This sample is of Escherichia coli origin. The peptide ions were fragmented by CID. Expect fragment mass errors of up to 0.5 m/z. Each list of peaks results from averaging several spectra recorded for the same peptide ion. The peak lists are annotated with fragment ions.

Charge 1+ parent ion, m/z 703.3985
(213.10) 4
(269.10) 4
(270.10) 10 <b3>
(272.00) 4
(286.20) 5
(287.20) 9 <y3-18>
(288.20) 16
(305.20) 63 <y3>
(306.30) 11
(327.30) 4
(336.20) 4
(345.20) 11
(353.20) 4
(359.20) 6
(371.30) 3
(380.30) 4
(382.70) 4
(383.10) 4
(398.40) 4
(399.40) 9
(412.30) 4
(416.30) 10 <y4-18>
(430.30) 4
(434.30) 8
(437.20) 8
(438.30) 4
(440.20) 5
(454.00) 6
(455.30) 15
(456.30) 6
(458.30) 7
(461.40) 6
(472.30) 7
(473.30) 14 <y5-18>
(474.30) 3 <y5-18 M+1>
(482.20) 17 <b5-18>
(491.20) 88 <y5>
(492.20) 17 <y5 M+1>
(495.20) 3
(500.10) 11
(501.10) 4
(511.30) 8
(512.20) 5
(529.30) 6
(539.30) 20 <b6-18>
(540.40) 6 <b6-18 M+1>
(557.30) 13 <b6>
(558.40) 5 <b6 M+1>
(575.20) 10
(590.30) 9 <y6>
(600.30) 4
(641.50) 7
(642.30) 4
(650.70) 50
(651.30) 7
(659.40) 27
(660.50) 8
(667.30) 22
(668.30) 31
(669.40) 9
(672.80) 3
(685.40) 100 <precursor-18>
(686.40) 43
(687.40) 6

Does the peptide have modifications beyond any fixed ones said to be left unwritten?
The answer is no.

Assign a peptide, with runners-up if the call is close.
1. LVGETGK (confidence 99%)

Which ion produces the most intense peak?
The annotation at m/z 685.40 is precursor-18, which stands for the whole peptide after loss of water.

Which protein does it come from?
Ubiquinone/menaquinone biosynthesis C-methyltransferase UbiE (ubiE, P0A887), residues 84 to 90.